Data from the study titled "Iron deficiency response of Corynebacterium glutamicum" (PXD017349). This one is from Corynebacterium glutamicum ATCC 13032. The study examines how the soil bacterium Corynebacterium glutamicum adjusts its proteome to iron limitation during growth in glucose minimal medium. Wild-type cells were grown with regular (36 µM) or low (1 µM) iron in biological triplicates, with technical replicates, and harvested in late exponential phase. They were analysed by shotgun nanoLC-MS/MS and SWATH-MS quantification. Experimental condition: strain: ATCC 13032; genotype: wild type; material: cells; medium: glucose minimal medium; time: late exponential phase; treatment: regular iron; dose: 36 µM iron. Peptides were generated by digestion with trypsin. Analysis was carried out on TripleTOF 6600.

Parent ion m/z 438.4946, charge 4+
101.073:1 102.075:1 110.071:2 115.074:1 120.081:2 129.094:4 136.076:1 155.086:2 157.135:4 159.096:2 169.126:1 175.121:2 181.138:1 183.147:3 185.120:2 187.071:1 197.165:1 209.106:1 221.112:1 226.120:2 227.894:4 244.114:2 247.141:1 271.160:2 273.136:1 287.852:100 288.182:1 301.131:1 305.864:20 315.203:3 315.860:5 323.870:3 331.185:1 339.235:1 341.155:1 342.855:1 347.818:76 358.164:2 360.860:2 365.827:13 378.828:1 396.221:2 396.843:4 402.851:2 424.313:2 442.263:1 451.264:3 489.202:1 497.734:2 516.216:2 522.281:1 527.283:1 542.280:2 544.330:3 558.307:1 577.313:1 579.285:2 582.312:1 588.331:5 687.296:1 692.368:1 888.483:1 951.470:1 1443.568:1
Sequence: KLPIPGADASNVHYLR
Estimated probability: 0.90
Not ruled out: none in contention
Mass error: -1.9 ppm | Share of listed intensity explained: 5% | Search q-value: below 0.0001 | Protein match: Uncharacterized NAD(FAD)-dependent dehydrogenases (Cgl2709, Q8NM70) | Location: 119-134 | Neutral mass: 1749.949 Da | Order taken from the database: K1-P3, I4-A9, S10-V12, Y14-L15
Assigned peaks:
immonium H 110.071
immonium Y 136.076
y1 175.121
b3 339.235
y3 451.264
y4 588.331
y7 888.483